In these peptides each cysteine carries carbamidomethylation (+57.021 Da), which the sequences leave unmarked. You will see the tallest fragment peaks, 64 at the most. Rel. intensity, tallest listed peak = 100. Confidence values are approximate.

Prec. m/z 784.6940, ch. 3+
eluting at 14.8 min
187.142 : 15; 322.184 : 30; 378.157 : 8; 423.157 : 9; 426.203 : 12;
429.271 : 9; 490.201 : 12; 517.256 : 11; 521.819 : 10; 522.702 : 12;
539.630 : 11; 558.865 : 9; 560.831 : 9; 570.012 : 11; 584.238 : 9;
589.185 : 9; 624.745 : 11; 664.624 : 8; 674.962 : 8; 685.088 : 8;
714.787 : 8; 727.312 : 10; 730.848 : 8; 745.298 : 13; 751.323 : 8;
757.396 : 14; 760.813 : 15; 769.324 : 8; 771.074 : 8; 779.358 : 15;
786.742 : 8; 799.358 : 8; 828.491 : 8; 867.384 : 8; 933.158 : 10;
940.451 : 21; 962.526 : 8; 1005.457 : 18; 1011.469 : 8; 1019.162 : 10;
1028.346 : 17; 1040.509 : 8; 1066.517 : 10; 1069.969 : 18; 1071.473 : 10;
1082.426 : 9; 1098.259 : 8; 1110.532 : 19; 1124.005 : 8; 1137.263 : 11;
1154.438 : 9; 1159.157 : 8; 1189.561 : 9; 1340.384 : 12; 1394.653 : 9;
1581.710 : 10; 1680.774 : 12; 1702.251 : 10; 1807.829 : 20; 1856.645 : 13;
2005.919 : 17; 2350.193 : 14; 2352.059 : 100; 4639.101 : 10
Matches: {"TIENSPEGNYHAVTIDSSDFR": 0.70, "something unlisted": 0.30}
Precursor neutral mass: 2351.060 Da
Ions assigned: a2 187.14, y2 322.18, y10 1110.53, y14 1581.71, y16 1807.83, precursor 2352.06

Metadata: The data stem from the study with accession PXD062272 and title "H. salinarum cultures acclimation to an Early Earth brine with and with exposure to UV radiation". This one is from Halobacterium salinarum NRC-1. Digested with trypsin. Acquisition instrument: maXis.